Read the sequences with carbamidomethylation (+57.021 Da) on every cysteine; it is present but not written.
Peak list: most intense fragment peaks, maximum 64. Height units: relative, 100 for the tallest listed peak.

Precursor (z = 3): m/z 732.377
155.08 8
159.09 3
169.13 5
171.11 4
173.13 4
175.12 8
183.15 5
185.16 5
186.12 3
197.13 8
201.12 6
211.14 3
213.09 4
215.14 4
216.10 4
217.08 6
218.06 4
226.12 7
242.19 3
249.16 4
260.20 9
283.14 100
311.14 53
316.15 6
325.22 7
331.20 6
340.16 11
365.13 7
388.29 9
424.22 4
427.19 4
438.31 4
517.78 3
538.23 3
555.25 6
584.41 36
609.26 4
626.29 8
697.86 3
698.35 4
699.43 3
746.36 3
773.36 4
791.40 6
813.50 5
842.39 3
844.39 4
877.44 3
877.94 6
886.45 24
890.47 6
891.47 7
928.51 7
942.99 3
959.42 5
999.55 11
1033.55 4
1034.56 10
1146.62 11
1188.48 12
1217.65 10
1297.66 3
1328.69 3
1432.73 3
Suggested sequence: FYLPGANSQAFADNDPVKLK
Certainty: very high, 99%
Alternatives: n/a
PTMs: none | Intensity explained: 69% | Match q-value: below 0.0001 | Source protein: Transmembrane 9 superfamily member (VTE1, B7G4H4) | Protein positions: 1-20 | Organism: Phaeodactylum tricornutum | Neutral mass: 2194.109 Da
Annotation: 260.20 -> y2+; 388.29 -> y3+; 584.41 -> y5+; 699.43 -> y6+; 928.51 -> y8+; 999.55 -> y9+; 1146.62 -> y10+; 1217.65 -> y11+; 1432.73 -> y13+; 886.45 -> y17++; 942.99 -> y18++; 311.14 -> b2+; 424.22 -> b3+; 242.19 -> y2-H2O+; 1328.69 -> y12-NH3+; 877.44 -> y17-H2O++; 877.94 -> y17-NH3++; 283.14 -> a2+; 155.08 -> internal PG; 169.13 -> internal PV-CO; 183.15 -> internal LP-CO; 197.13 -> internal PV; 211.14 -> internal LP; 213.09 -> internal DP; 216.10 -> internal SQ; 226.12 -> internal PGA; 325.22 -> internal PVK; 340.16 -> internal PGAN; 427.19 -> internal PGANS; 555.25 -> internal PGANSQ

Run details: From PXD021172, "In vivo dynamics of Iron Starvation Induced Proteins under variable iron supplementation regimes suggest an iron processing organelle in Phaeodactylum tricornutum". The material is from Phaeodactylum tricornutum. The sample: material: cells. Enzyme: trypsin. Measured on Q Exactive Plus.